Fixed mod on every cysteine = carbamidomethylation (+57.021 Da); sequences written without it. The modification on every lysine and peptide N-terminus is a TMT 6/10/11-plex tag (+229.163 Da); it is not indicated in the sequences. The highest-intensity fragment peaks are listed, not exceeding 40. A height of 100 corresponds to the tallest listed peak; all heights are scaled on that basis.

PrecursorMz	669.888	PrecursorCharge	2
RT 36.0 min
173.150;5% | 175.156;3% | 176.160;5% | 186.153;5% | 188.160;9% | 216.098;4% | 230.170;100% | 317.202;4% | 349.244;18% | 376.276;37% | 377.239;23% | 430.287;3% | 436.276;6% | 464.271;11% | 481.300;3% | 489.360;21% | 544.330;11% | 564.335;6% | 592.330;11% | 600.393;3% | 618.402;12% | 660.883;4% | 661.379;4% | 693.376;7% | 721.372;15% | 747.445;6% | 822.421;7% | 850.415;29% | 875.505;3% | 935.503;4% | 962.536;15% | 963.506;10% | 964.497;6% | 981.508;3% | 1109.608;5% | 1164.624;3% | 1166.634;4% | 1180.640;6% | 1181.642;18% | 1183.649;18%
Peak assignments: 376.276 y1, 489.360 y2, 618.402 y3, 747.445 y4, 875.505 y5, 962.536 y6, 377.239 b1, 464.271 b2, 592.330 b3, 721.372 b4, 850.415 b5, 963.506 b6, 600.393 y3-18, 349.244 a1, 436.276 a2, 564.335 a3, 693.376 a4, 822.421 a5, 935.503 a6, 660.883 precursor-18^2, 661.379 precursor-17^2, 216.098 int SQ, 230.170 tag ion
Rank 1: FSQEEIK (0.98)
PTMs: only the fixed ones | Molecular formula: C55[13C]8H101N11[15N]2O18 | Share of listed intensity explained: 76%

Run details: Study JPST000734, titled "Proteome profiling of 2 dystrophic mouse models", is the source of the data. Sample source (organism): Mus musculus. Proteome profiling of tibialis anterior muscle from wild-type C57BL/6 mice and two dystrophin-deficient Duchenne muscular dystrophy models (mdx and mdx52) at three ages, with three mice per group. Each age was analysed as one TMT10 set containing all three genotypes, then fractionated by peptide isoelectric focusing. Sample details: strain: C57BL/6 background; material: tibialis anterior muscle; health: mixed: healthy and Duchenne muscular dystrophy models; time: 16 weeks of age; multiplexed genotypes: wild type, mdx, mdx52 (3 mice each); fraction: IEF fraction 71. Digestion of the proteins employed trypsin. MS/MS on Q Exactive, fragmentation by HCD.